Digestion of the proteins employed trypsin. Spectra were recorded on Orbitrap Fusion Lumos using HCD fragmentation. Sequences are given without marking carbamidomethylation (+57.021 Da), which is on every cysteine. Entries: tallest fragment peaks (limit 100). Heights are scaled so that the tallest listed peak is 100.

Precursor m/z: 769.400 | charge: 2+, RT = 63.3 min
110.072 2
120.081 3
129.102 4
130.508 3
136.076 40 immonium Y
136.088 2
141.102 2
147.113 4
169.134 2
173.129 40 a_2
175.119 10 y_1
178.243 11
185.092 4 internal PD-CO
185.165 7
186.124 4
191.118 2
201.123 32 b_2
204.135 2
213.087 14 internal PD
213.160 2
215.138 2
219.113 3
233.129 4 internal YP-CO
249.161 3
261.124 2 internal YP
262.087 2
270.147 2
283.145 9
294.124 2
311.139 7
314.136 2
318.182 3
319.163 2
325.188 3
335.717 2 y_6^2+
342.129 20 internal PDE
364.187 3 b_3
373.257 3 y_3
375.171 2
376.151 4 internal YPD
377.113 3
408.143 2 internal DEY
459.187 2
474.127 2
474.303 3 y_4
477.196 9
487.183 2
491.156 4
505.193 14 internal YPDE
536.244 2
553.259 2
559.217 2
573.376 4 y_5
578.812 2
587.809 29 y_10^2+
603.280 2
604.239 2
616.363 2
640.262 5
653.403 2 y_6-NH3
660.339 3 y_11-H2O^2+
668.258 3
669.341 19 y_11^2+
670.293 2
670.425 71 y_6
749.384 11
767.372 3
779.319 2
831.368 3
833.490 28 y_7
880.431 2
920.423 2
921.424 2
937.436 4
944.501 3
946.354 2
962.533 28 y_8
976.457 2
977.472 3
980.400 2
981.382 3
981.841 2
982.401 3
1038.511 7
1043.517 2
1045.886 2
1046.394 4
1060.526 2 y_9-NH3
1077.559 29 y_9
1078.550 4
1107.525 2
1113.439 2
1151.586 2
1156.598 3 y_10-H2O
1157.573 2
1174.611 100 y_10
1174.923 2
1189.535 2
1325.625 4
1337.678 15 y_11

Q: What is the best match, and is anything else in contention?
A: TVYPDEYPVTVVR (secure, 99%)